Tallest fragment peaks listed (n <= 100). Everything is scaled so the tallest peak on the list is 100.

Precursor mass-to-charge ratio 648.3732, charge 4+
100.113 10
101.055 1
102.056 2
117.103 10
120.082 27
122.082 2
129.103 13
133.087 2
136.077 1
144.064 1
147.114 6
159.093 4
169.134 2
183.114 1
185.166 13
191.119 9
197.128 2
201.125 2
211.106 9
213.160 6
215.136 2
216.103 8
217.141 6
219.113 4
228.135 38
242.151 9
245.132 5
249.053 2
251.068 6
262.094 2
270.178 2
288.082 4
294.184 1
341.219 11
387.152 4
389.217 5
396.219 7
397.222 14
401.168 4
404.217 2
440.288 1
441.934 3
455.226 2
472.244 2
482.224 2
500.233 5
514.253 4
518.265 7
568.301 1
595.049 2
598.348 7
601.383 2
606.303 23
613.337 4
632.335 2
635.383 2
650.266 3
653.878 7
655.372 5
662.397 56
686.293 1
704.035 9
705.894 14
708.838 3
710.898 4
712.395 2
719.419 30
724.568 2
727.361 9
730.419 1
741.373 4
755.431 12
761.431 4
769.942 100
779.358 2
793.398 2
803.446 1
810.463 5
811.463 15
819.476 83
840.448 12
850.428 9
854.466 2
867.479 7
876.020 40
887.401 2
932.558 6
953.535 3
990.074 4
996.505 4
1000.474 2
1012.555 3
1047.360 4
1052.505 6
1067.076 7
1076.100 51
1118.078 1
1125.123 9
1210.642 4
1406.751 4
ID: VQIVGDDLLVTNPIRVQEAINRK
How sure: 0.99
PTMs: none | Elemental formula: C113H196N34O35 | Theoretical neutral mass: 2589.4602 Da | Precursor error: +1.3 ppm | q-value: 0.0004 | Neutral mass: 2589.464 Da | Stretches of unproven order: V1-Q2, G5-D6, P13-Q17, A19-R22
Peak assignments:
102.056	imm. E
129.103	y1-H2O
147.114	y1
183.114	int VT-H2O
185.166	int IV-CO
201.125	int VT
211.106	b2-NH3
213.160	int IV
228.135	b2
242.151	int QI
288.082	int GDD
341.219	b3
387.152	int VGDD
401.168	int GDDL
440.288	b4
441.934	y11^3+
601.383	y5
653.878	y11-NH3^2+
662.397	y11^2+
719.419	y12^2+
727.361	b7
730.419	y6
761.431	y13-NH3^2+
769.942	y13^2+
819.476	y14^2+
840.448	b8
876.020	y15^2+
932.558	y16^2+
953.535	b9
990.074	y17^2+
1076.100	y19^2+

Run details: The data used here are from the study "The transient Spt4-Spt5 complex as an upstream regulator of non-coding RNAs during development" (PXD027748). The sample originates from Paramecium tetraurelia. Anti-FLAG M2 agarose immunoprecipitation from whole-cell lysates, glycine or 3xFLAG peptide elution; TCEP reduction, MMTS blocking, trypsin digestion; nanoACQUITY RP-18 nano-LC, 160 min ACN gradient, Q Exactive data-dependent MS/MS. Sample details: material: whole-cell extract; time: beginning of sexual cycle (meiosis); medium: WGP medium, then starved; extract: anti-FLAG immunoprecipitate. Enzymatic digestion was performed using trypsin. Analysis was carried out on Q Exactive.